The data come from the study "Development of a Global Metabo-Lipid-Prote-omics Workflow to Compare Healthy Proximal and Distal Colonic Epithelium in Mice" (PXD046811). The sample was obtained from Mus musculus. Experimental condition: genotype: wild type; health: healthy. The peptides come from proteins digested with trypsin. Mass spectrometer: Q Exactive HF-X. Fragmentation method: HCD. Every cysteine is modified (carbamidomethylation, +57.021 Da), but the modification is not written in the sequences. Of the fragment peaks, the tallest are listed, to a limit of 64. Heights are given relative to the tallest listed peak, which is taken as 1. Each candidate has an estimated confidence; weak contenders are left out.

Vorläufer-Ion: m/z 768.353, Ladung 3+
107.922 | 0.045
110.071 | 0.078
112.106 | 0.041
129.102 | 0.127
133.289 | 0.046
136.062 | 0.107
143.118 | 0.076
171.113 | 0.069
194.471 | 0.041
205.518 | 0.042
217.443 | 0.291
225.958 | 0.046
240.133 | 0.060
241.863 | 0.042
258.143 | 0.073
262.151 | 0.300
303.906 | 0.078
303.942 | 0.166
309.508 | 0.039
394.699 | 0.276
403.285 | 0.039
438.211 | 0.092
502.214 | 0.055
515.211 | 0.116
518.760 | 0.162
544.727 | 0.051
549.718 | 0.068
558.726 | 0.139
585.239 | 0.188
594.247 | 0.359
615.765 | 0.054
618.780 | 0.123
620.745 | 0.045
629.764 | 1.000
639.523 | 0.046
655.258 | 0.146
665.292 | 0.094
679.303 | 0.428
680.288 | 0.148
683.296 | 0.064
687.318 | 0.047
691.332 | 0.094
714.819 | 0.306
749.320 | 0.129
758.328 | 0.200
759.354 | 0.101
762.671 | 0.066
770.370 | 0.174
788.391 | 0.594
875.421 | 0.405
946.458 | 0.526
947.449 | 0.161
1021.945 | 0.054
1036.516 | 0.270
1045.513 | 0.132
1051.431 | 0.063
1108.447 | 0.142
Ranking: {"[Acetyl]-SSSHSRCGQSAAVASPGGSIDSR": 0.90}
Modifications: acetylation on the N-terminus | Formula: C89H147N33O37S | Monoisotopic mass: 2302.0356 Da | Backbone bonds with an ion: 9 of 22 | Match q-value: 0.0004 | Protein: Filamin-A (Flna, Q8BTM8) | Protein positions: 2-24
Annotation:
262.151,y2
691.332,y7
788.391,y8
394.699,y8^2
875.421,y9
438.211,y9^2
946.458,y10
1045.513,y11
515.211,b9^2
558.726,b10^2
594.247,b11^2
629.764,b12^2
679.303,b13^2
714.819,b14^2
758.328,b15^2
770.370,y8-H2O
549.718,b10-H2O^2
585.239,b11-H2O^2
749.320,b15-H2O^2
762.671,precursor-NH3^3
143.118,int. AV-CO
171.113,int. AV
240.133,int. VAS-H2O
258.143,int. VAS
110.071,H immonium